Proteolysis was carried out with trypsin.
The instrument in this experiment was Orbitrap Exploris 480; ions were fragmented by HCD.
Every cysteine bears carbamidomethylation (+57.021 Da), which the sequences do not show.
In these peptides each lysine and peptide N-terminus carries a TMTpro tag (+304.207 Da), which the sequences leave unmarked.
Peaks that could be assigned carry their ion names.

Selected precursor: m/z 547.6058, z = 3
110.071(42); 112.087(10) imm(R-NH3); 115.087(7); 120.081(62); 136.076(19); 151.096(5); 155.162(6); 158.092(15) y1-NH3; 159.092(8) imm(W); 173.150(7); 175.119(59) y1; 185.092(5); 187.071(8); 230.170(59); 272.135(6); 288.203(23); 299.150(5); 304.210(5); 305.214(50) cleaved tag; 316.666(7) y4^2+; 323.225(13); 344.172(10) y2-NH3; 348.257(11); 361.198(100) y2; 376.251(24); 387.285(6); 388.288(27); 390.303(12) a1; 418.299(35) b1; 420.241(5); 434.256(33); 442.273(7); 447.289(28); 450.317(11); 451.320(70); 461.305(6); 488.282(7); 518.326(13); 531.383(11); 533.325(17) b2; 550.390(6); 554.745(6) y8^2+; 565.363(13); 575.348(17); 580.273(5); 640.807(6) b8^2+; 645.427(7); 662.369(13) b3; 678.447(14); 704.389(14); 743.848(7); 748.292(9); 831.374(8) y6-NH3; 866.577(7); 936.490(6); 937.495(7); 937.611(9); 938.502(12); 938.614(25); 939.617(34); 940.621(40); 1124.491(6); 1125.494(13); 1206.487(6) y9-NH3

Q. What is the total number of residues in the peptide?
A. Residues: 10.

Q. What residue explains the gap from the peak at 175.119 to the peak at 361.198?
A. Here the gap is 186.079, a match for tryptophan (W) with its residue mass of 186.079.

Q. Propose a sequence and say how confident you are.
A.
1) LDEMTDRDWR 0.99

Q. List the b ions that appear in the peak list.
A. b1, b2, b3 and b8.

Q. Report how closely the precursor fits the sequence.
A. The mass error is +0.4 ppm, as the calculated m/z is 547.6056.